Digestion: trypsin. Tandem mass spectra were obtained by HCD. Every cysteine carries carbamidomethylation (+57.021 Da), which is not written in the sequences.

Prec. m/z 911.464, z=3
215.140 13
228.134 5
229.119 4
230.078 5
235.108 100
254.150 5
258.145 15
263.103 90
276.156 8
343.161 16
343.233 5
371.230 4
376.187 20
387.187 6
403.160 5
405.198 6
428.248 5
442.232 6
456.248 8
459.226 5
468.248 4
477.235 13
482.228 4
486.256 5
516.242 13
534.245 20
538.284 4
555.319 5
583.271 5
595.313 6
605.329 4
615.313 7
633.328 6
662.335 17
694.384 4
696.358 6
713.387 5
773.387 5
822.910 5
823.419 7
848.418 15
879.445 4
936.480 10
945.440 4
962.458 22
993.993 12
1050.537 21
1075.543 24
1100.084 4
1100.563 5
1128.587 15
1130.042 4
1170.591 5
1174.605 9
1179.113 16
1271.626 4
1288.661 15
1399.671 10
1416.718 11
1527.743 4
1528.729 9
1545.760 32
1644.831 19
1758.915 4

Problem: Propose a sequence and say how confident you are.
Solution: {"DFLTGVLDNLVEQNVLNWKEEEK": 0.99}

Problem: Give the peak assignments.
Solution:
215.140: int(LT)
228.134: int(NL)
229.119: int(LD)
230.078: int(DN)
235.108: a2
258.145: y2-H2O
263.103: b2
276.156: y2
343.161: int(LDN)
371.230: int(LTGV)
376.187: b3
387.187: y3-H2O
405.198: y3
442.232: int(VLDN)
456.248: int(LDNL)
459.226: b4-H2O
477.235: b4
516.242: b5-H2O
534.245: y4
538.284: y8^2
605.329: a6
615.313: b6-H2O
633.328: b6
662.335: y5
773.387: y12^2
822.910: y13^2
823.419: y13^2 13C
848.418: y6
879.445: y14^2
936.480: y15^2
945.440: y7-NH3
962.458: y7
993.993: y16^2
1050.537: y17^2
1075.543: y8
1100.084: b19^2
1128.587: y19^2
1170.591: b11-NH3
1174.605: y9
1179.113: y20^2
1271.626: y10-NH3
1288.661: y10
1399.671: y11-NH3
1416.718: y11
1527.743: y12-H2O
1528.729: y12-NH3
1545.760: y12
1644.831: y13

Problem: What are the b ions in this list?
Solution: b2, b3, b4, b6 and b19.

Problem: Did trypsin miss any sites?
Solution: It contains 1, located after K19.

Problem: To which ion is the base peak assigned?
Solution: m/z 235.108 is labelled a2, which refers to the first 2 residues (DF), charge 1+, minus CO.